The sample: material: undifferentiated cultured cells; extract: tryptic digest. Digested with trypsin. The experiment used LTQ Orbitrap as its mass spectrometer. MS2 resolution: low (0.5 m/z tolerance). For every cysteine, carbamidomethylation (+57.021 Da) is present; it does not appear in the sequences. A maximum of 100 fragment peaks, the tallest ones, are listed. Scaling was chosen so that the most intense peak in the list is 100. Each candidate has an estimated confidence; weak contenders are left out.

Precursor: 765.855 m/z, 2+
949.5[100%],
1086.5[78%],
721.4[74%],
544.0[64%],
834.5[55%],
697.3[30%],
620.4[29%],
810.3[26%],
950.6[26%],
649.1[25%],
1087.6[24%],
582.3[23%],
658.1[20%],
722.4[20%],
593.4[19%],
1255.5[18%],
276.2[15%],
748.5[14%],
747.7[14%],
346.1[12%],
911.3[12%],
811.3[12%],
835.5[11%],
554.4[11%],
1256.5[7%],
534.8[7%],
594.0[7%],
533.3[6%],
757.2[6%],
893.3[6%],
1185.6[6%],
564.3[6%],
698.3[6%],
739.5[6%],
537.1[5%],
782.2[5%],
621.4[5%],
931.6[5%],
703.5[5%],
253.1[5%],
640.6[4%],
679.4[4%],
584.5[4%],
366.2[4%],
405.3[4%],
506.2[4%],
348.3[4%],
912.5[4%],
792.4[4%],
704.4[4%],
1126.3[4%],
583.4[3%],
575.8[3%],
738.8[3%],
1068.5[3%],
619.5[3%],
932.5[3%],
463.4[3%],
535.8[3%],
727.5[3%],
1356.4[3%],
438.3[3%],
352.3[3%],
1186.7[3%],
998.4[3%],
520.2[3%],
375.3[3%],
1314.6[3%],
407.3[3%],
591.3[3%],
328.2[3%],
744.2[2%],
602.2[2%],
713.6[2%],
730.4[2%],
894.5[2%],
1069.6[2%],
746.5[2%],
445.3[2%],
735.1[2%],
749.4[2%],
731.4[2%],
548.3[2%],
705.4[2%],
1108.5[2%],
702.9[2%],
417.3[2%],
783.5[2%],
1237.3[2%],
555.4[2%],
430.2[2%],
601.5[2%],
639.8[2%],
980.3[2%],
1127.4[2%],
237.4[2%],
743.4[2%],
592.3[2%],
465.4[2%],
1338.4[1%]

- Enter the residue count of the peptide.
  13 residues in total.

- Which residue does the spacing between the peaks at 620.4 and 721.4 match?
  Difference 101.0, in line with threonine (T) (residue mass 101.0).

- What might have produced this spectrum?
  SEEVHDITSQETR [99%]

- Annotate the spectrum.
  276.2: y2 +TR | 405.3: y3 +E | 533.3: y4 +Q | 620.4: y5 +S | 721.4: y6 +T | 834.5: y7 +I | 949.5: y8 +D | 1086.5: y9 +H | 544.0: y9 2+ | 1185.6: y10 +V | 593.4: y10 2+ | 1314.6: y11 +E | 658.1: y11 2+ | 346.1: b3 +SEE | 445.3: b4 +V | 582.3: b5 +H | 697.3: b6 +D | 810.3: b7 +I | 911.3: b8 +T | 998.4: b9 +S | 1255.5: b11 +QE | 602.2: y5-H2O | 931.6: y8-H2O | 1068.5: y9-H2O | 649.1: y11-H2O 2+ | 328.2: b3-H2O | 564.3: b5-H2O | 792.4: b7-H2O | 893.3: b8-H2O | 554.4: a5 | 583.4: b5 M+1 | 621.4: y5 M+1 | 698.3: b6 M+1 | 722.4: y6 M+1 | 811.3: b7 M+1 | 835.5: y7 M+1 | 894.5: b8-H2O M+1 | 912.5: b8 M+1 | 950.6: y8 M+1 | 1087.6: y9 M+1 | 1186.7: y10 M+1 | 1256.5: b11 M+1

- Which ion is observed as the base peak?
  The peak at m/z 949.5 is assigned to y8, which represents the last 8 residues (DITSQETR), charge 1+.

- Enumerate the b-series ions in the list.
  b3, b4, b5, b6, b7, b8, b9 and b11.

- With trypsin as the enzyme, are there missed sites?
  Zero missed sites.